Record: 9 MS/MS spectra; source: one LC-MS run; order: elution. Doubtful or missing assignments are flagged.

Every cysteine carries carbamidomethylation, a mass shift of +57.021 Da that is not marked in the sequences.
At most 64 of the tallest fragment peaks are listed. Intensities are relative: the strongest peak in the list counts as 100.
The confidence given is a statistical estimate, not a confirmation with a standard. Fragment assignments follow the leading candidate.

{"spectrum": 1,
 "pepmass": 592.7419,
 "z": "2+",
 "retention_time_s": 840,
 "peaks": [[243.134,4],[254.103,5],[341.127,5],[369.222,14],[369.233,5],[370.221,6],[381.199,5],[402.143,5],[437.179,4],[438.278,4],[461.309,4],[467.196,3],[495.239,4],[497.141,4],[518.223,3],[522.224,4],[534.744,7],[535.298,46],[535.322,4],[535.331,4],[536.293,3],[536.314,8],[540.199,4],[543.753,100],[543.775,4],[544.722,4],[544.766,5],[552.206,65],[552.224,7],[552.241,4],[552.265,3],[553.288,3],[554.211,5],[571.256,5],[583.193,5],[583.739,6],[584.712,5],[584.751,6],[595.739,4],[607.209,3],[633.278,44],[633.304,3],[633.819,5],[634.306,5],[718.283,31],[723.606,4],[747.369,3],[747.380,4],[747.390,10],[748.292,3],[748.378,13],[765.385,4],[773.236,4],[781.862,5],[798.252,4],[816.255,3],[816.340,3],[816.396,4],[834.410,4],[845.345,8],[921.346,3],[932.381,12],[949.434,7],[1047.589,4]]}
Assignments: y3 at 369.222, b4 at 437.179, y5-98 at 535.298, parent-98^2+ at 543.753, b5 at 552.206, parent-18^2+ at 583.739, y5 at 633.278, b7-98 at 718.283, y7-98 at 747.380, y6 at 748.292, b7-18 at 798.252, b7 at 816.255, y8-98 at 834.410, y7 at 845.345, y8 at 932.381, y9-98 at 949.434
Candidate: HDSPDPS(+79.97)PPR
Probability correct: 99%
Mods: phosphorylation on S7
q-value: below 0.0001
From protein: BUD13 homolog (BUD13, Q9BRD0)

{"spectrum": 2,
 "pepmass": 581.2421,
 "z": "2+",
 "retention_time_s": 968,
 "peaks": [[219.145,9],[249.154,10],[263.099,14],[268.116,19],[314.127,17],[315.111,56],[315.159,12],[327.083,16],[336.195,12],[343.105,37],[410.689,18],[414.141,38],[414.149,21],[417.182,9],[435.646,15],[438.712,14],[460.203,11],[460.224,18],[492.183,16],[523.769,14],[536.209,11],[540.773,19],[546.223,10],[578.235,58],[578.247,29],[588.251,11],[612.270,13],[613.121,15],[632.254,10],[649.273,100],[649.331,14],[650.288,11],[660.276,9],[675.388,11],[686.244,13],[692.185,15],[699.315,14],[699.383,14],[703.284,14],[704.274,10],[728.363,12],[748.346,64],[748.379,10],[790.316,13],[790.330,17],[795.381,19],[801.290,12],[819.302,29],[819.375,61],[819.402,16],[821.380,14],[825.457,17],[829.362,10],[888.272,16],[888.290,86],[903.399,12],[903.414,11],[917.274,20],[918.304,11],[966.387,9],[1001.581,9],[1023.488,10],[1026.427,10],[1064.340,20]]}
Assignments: a2 at 315.111, b2 at 343.105, b3 at 414.141, y4 at 578.235, y5-17 at 632.254, y5 at 649.273, y6 at 748.346, y7 at 819.375
Candidate: Y(+79.97)VAVACQDR
Probability correct: 99%
Mods: phosphorylation on Y1
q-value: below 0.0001
From protein: WD repeat-containing protein 62 (WDR62, O43379)

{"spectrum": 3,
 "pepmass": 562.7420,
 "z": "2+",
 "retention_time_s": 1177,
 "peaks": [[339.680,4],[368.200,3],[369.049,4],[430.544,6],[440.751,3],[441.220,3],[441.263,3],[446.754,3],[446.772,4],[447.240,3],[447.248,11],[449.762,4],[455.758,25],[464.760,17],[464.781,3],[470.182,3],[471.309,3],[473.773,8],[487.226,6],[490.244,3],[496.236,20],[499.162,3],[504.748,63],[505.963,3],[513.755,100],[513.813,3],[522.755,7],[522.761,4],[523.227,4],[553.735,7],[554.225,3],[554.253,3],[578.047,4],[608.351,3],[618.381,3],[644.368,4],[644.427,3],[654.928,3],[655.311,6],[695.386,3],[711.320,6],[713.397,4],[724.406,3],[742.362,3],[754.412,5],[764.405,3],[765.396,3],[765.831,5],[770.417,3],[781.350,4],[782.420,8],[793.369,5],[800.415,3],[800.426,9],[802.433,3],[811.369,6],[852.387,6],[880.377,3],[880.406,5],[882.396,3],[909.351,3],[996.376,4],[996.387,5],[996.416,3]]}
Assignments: parent-98^2+ at 513.755, parent-18^2+ at 553.735, parent-17^2+ at 554.225, y6-98 at 644.368, y5 at 655.311, y6 at 742.362, y7-98 at 811.369, b8-98 at 852.387, y7 at 909.351, y8 at 996.376
Candidate: KSS(+79.97)SSS(+79.97)LLR
Probability correct: 50%
Alternative assignments: KSS(+79.97)SS(+79.97)SLLR (prob. 30%); KSS(+79.97)S(+79.97)SSLLR (prob. 5%)
The fragments leave the site open.
From protein: Transmembrane protein 237 (TMEM237, Q96Q45)

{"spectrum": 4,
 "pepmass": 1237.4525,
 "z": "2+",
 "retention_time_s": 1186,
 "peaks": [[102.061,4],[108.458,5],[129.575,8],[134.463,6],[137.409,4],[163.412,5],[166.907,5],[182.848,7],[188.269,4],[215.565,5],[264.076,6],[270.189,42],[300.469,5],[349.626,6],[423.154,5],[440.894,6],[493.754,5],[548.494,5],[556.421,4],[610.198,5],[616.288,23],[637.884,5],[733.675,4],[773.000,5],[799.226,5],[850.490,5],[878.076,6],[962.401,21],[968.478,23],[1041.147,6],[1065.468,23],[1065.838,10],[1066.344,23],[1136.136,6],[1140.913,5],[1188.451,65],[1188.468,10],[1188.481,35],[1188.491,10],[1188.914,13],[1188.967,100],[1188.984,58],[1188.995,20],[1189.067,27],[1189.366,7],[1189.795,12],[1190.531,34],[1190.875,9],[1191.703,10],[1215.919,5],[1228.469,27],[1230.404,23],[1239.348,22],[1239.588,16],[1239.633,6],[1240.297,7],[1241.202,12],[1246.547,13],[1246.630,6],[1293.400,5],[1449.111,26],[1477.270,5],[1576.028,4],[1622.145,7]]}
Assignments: b2 at 270.189, b5 at 616.288, b9 at 1188.451, parent-98^2+ at 1188.468, y11-98 at 1188.491, parent-18^2+ at 1228.469
Candidate: RIACDEEFS(+79.97)DS(+79.97)EDEGEGGRR
Probability correct: 60%

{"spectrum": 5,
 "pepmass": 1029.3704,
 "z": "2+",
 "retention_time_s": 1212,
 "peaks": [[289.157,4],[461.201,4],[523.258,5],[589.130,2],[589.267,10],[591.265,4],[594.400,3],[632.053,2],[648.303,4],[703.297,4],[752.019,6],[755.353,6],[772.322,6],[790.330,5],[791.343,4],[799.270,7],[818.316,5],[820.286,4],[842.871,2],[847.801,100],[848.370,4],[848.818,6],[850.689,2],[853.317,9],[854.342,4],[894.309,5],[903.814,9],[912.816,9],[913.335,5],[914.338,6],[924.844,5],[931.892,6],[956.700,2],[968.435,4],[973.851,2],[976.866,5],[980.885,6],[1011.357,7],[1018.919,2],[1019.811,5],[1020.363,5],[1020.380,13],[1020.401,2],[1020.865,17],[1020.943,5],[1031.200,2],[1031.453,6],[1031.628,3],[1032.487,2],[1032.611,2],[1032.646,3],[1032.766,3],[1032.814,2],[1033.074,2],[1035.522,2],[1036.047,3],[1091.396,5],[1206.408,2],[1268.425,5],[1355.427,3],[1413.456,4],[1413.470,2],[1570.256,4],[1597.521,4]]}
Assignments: y5 at 461.201, b6 at 523.258, y8-18 at 772.322, y8 at 790.330, parent-18^2+ at 1020.363, parent-17^2+ at 1020.865, b12 at 1268.425, b15 at 1597.521
Candidate: AADPPAENS(+79.97)S(+79.97)APEAEQGGAE
Probability correct: 60%

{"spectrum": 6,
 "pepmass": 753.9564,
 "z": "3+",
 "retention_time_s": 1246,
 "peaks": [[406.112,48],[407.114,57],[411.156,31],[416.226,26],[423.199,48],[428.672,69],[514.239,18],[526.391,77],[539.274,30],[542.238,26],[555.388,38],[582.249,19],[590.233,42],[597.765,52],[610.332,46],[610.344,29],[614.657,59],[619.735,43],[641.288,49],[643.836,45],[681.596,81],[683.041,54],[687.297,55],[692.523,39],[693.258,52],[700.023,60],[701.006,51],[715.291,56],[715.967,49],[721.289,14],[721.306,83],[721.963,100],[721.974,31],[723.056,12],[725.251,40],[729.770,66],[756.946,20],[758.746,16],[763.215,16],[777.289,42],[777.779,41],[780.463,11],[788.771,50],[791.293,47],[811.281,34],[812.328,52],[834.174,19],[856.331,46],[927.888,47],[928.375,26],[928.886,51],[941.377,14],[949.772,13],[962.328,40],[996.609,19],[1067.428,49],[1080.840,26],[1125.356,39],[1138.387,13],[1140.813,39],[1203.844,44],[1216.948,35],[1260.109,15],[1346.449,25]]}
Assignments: b3 at 406.112, y4 at 416.226, y6 at 610.332, parent-98^3+ at 721.289, y17^2+ at 927.888
Candidate: S(+79.97)HTPSFTSCSSSHS(+79.97)PPGPSR
Probability correct: 20%
Alternative assignments: SHT(+79.97)PSFTSCSSSHS(+79.97)PPGPSR (prob. 5%)
The fragments leave the site open.

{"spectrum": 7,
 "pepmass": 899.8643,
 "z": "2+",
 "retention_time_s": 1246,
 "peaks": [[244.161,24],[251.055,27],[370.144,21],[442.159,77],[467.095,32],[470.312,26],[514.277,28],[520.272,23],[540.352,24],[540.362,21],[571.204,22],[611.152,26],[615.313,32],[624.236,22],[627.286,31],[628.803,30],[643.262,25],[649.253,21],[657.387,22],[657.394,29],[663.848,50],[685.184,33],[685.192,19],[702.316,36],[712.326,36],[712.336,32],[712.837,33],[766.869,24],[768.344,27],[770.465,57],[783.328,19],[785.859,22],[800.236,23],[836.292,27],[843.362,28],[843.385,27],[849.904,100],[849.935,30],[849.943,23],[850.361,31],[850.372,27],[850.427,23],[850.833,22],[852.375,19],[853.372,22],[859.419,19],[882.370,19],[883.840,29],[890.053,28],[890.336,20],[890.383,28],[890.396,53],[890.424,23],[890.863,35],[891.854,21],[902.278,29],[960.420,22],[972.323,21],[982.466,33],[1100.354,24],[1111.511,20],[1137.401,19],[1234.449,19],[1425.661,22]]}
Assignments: b5-17 at 442.159, b6-17 at 685.184, parent-18^2+ at 890.863, y9 at 982.466, b10-17 at 1100.354
Candidate: QGSDAY(+79.97)DAQTYDVASK
Probability correct: 40%
Alternative assignments: QGSDAYDAQT(+79.97)YDVASK (prob. 10%)
The fragments leave the site open.

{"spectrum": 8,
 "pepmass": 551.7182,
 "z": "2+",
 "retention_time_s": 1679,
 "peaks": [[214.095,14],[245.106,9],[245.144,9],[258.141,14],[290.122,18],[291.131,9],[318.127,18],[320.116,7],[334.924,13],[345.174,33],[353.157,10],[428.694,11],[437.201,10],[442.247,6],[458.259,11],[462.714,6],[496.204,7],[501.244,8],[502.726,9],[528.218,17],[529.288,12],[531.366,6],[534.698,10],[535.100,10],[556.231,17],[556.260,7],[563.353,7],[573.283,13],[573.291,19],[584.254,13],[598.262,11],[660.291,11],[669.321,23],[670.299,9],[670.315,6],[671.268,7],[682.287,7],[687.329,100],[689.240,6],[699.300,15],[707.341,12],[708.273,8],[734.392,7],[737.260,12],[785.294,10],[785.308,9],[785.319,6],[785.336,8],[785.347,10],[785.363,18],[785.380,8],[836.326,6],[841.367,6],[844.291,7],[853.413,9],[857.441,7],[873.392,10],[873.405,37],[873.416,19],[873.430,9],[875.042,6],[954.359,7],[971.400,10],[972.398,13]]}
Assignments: y2-18 at 258.141, b2 at 318.127, y3-98 at 345.174, y7-98^2+ at 437.201, y4-98 at 458.259, parent-98^2+ at 502.726, y4 at 556.231, y5-98 at 573.291, b5 at 660.291, y5 at 671.268, y6-98 at 687.329, y6 at 785.308, y7-98 at 873.405, y7-17 at 954.359, y7 at 971.400
Candidate: MWNDLS(+79.97)EK
Probability correct: 99%
Mods: phosphorylation on S6
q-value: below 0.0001
From protein: Nucleolar transcription factor 1 (UBTF, P17480)

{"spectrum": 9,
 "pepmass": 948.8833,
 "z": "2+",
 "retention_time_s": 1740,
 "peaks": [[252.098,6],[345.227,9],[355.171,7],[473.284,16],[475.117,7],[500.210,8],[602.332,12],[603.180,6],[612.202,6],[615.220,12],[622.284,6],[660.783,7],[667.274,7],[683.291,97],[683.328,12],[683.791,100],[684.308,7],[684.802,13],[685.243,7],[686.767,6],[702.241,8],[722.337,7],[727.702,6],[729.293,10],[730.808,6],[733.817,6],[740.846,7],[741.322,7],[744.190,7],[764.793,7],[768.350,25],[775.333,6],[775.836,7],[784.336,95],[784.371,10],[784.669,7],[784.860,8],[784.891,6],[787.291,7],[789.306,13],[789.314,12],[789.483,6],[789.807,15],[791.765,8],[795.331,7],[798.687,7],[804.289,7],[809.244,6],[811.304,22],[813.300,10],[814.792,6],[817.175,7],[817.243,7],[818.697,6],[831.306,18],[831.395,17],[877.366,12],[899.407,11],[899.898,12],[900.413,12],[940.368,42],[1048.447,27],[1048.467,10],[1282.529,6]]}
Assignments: y3 at 345.227, y5 at 473.284, y6 at 602.332, b5 at 615.220, b6 at 702.241, b7-18 at 831.306, y8 at 831.395, parent-98^2+ at 899.898, parent-17^2+ at 940.368, y10 at 1048.447, y12 at 1282.529
Candidate: SGQVY(+79.97)SFGCNDEGALGR
Probability correct: 85%
Mods: phosphorylation on Y5
From protein: Regulator of chromosome condensation (RCC1, P18754)

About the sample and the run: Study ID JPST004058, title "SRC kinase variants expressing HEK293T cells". The sample was obtained from Homo sapiens. Sample details: strain: HEK293T; material: cell lysate; extract: TiO2 phosphopeptide enrichment. Proteins were digested with trypsin.